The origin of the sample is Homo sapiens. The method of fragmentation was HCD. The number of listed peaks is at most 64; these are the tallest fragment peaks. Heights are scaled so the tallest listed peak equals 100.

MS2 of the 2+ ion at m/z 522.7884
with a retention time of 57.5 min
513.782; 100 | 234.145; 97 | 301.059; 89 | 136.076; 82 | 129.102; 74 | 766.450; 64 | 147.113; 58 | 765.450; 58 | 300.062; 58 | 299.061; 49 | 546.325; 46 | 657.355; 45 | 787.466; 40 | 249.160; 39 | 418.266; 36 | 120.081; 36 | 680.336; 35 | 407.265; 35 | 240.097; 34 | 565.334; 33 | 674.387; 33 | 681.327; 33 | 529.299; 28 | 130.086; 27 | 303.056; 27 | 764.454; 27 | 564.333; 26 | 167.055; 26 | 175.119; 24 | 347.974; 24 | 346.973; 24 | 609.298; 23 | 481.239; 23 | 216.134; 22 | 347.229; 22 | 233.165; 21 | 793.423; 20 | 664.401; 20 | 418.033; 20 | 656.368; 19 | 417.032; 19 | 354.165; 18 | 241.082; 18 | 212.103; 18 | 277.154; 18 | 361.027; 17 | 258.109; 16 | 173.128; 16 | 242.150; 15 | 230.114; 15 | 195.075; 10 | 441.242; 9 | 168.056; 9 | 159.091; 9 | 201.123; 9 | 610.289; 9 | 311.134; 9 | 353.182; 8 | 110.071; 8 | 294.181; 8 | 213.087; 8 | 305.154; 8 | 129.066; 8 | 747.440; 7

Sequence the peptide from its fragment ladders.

The precursor at m/z 522.7884 with charge 2+ has a neutral mass of 1043.562 Da.

y ions: C-terminus first, starting mass water plus a proton (19.018):
y1 147.113: +128.095 = K
y2 234.145: +87.032 = S
y3 347.229: +113.084 = L/I
y4 418.266: +71.037 = A
y5 546.325: +128.059 = Q
y6 674.387: +128.062 = Q
y7 787.466: +113.079 = L/I
How far from the last y ion to MH+? 257.10 = a gap that could be A + W, or E + Q

These steps get as far as [gap 257.10]LQQALSK, leaving the gaps open. I and L are not distinguished.

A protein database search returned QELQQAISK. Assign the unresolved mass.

Gap 257.10 -> QE (257.101)
Whole peptide: calculated 1043.561 Da, measured 1043.562.

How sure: very strong
Fragment assignments: 147.113 (y1+) | 234.145 (y2+) | 347.229 (y3+) | 418.266 (y4+) | 546.325 (y5+) | 674.387 (y6+) | 787.466 (y7+) | 258.109 (b2+) | 129.102 (y1-H2O+) | 130.086 (y1-NH3+) | 216.134 (y2-H2O+) | 201.123 (y4-NH3++) | 529.299 (y5-NH3+) | 656.368 (y6-H2O+) | 657.355 (y6-NH3+) | 240.097 (b2-H2O+) | 241.082 (b2-NH3+) | 353.182 (b3-H2O+) | 354.165 (b3-NH3+) | 481.239 (b4-H2O+) | 609.298 (b5-H2O+) | 610.289 (b5-NH3+) | 680.336 (b6-H2O+) | 681.327 (b6-NH3+) | 793.423 (b7-H2O+) | 230.114 (a2+) | 513.782 (p-H2O++) | 242.150 (LQ internal) | 441.242 (LQQA internal)